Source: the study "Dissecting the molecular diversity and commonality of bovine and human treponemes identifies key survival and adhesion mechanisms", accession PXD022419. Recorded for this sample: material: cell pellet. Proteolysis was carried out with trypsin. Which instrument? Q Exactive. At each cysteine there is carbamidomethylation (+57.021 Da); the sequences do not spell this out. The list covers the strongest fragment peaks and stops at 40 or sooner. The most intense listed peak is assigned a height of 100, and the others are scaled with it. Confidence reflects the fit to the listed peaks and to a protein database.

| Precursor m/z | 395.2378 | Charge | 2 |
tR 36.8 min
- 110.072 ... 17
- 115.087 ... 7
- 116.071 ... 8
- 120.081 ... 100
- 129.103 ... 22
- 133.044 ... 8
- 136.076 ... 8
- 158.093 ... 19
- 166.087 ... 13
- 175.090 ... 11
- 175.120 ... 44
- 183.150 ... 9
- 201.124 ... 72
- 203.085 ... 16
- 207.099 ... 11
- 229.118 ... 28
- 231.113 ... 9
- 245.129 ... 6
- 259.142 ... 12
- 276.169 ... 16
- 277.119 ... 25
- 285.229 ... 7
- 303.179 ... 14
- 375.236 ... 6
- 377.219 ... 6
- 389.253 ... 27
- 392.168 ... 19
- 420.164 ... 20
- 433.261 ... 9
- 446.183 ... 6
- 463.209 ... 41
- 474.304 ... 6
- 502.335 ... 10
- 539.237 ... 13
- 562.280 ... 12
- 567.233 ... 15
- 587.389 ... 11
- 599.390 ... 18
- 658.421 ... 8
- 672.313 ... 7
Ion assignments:
* 175.120 = y1 +R
* 375.236 = y3 +TV
* 474.304 = y4 +V
* 587.389 = y5 +L
* 658.421 = y6 +A
* 203.085 = b2 +MA
* 158.093 = y1-NH3
* 175.090 = a2
Matches:
* MALVTVR [0.99]
Calculated monoisotopic mass: 788.4578 Da | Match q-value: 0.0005 | Neutral mass: 788.461 Da
Probable second peptide in the scan: FKTPFVCGAR (3+, m/z 394.88): b2 276.169, y3 303.179, b3 377.219, y4 463.209, y5 562.280